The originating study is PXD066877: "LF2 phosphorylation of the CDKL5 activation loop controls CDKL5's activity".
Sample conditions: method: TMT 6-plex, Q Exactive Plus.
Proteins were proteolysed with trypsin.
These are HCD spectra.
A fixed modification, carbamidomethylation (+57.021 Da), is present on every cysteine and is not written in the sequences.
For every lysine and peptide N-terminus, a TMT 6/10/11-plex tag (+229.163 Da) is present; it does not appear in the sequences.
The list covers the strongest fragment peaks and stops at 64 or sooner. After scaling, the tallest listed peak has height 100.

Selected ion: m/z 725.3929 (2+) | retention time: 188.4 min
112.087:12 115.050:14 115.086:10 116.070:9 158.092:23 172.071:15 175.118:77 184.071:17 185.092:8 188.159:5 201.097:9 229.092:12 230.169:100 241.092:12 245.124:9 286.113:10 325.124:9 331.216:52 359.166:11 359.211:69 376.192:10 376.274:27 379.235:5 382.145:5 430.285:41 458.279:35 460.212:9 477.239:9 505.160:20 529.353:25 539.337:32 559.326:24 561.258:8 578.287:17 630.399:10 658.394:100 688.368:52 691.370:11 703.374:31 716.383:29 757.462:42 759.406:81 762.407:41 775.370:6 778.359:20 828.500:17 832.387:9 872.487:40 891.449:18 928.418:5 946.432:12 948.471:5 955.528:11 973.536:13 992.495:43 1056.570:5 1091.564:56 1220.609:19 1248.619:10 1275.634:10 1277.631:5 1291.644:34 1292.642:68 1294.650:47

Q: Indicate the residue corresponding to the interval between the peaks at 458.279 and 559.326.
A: Observed 101.047, residue mass 101.048, matched to threonine (T).

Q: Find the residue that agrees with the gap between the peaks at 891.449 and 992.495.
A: The gap comes to 101.046. The residue that fits is threonine (T), residue mass 101.048.

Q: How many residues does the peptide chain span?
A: The peptide has 12 residues.

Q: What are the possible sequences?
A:
1. EVTEAITTGGSR, probability 99%

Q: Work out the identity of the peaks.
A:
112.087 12 imm. R-NH3
115.050 14 internal GG
115.086 10 ?
116.070 9 ?
158.092 23 y1-NH3
172.071 15 ?
175.118 77 y1
184.071 17 ?
185.092 8 ?
188.159 5 ?
201.097 9 ?
229.092 12 ?
230.169 100 whole tag
241.092 12 ?
245.124 9 y2-NH3
286.113 10 ?
325.124 9 ?
331.216 52 a1
359.166 11 y4-NH3
359.211 69 b1
376.192 10 y4
376.274 27 ?
379.235 5 ?
382.145 5 ?
430.285 41 a2
458.279 35 b2
460.212 9 y5-NH3
477.239 9 y5
505.160 20 ?
529.353 25 ?
539.337 32 ?
559.326 24 b3
561.258 8 y6-NH3
578.287 17 y6
630.399 10 ?
658.394 100 ?
688.368 52 b4
691.370 11 y7
703.374 31 ?
716.383 29 parent-H2O 2+
757.462 42 ?
759.406 81 b5
762.407 41 y8
775.370 6 ?
778.359 20 ?
828.500 17 ?
832.387 9 ?
872.487 40 b6
891.449 18 y9
928.418 5 ?
946.432 12 ?
948.471 5 ?
955.528 11 b7-H2O
973.536 13 b7
992.495 43 y10
1056.570 5 b8-H2O
1091.564 56 y11
1220.609 19 ?
1248.619 10 ?
1275.634 10 ?
1277.631 5 ?
1291.644 34 ?
1292.642 68 ?
1294.650 47 ?

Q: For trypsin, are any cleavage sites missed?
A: Missed cleavages: none.

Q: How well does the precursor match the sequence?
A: With a calculated m/z of 725.3910, the error comes to +2.7 ppm.

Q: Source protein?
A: Dynein axonemal heavy chain 7 (CHLRE_02g141606v5, A0A2K3E486), residues 1312 to 1323 (shared; other genes: 1).

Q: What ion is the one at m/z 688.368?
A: The ion observed at m/z 688.368 is b4. It represents the first 4 residues (EVTE), charge 1+.